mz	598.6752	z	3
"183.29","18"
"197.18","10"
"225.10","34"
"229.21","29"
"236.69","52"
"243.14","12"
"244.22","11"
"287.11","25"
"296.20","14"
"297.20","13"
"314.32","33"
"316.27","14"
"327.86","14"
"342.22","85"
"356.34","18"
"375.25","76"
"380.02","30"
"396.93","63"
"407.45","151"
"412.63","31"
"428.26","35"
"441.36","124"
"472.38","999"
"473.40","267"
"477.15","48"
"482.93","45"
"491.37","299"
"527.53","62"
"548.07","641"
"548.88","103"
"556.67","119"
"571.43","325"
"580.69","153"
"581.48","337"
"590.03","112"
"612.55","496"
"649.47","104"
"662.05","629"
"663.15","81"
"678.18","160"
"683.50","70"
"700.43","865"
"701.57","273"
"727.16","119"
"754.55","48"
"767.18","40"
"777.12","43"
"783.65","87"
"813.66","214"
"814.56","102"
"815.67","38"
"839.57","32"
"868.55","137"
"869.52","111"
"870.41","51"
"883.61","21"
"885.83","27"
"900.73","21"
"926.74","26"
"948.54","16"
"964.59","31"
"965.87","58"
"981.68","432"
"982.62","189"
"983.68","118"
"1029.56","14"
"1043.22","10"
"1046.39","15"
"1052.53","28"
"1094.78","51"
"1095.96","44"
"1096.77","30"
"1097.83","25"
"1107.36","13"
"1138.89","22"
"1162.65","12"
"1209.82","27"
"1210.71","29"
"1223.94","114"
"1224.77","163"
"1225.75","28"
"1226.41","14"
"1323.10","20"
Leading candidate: LDIVNQANIIEVPISR, probability 0.99
PTMs: none; Monoisotopic mass: 1793.0047 Da; Mass error: -0.5 ppm; Bond coverage: 12 of 15; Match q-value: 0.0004; Precursor neutral mass: 1793.004 Da; Residues whose order the peaks leave open: L1-D2, N5-Q6, S15-R16
Peak assignments:
* 229.21 = b2
* 236.69 = y4^2+
* 314.32 = a3
* 342.22 = b3
* 375.25 = y3
* 407.45 = y7^2+
* 441.36 = b4
* 472.38 = y4
* 473.40 = y4 isotope
* 491.37 = b9^2+
* 548.07 = b10^2+
* 556.67 = y10^2+
* 571.43 = y5
* 612.55 = b11^2+
* 662.05 = b12^2+
* 700.43 = y6
* 701.57 = y6 isotope
* 727.16 = y13^2+
* 754.55 = b7
* 767.18 = b14^2+
* 783.65 = y14^2+
* 813.66 = y7
* 814.56 = y7 isotope
* 868.55 = b8
* 926.74 = y8
* 964.59 = b9-NH3
* 981.68 = b9
* 982.62 = b9 isotope
* 1094.78 = b10
* 1095.96 = b10 isotope

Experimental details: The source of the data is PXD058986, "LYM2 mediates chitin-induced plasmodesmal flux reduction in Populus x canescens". The origin of the sample is Populus tremula x Populus alba. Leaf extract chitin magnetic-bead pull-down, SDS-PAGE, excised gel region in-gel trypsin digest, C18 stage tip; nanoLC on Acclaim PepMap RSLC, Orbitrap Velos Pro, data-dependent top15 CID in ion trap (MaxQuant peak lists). The digestion used trypsin. Data acquired on LTQ Orbitrap Velos. Low-resolution MS/MS; allow 0.5 m/z on fragment masses.